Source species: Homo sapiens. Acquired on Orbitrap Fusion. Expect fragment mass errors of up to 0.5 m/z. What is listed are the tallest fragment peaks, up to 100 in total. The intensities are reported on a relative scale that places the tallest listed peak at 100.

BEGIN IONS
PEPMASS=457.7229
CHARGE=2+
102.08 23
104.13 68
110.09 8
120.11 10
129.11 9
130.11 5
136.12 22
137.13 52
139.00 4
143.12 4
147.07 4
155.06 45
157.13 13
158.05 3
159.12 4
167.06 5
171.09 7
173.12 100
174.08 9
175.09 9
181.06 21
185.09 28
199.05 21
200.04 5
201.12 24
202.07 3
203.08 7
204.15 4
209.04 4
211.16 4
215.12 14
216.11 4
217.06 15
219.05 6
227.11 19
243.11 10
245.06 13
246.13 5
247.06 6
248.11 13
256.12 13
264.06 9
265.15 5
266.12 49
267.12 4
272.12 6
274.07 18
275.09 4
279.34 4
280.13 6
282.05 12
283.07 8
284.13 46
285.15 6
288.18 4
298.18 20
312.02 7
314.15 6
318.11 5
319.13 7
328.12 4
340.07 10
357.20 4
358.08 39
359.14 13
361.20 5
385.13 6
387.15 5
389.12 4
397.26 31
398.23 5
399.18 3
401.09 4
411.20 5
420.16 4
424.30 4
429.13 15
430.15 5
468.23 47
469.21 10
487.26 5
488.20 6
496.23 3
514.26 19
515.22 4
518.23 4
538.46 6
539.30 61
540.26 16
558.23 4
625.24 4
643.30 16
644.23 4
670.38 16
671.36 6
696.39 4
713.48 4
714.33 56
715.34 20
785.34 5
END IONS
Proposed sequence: EDMAALEK[Label:13C(6)15N(2)]
Posterior probability: 99%
Modified residues: a heavy SILAC label on K8; Chemical formula: C31[13C]6H63N7[15N]2O15S; Monoisotopic mass: 913.4306 Da; Explained intensity: 44%; Precursor neutral mass: 913.431 Da; Order taken from the database: none
Labelled peaks: 155.06 -> y1, 284.13 -> y2, 397.26 -> y3, 468.23 -> y4, 539.30 -> y5, 670.38 -> y6, 785.34 -> y7, 245.06 -> b2, 518.23 -> b5, 137.13 -> y1-18, 266.12 -> y2-18, 227.11 -> b2-18, 358.08 -> b3-18, 429.13 -> b4-18, 102.08 -> a1, 217.06 -> a2, 104.13 -> Imm-M, 359.14 -> b3-18 isotope, 398.23 -> y3 isotope, 430.15 -> b4-18 isotope, 469.21 -> y4 isotope, 540.26 -> y5 isotope, 671.36 -> y6 isotope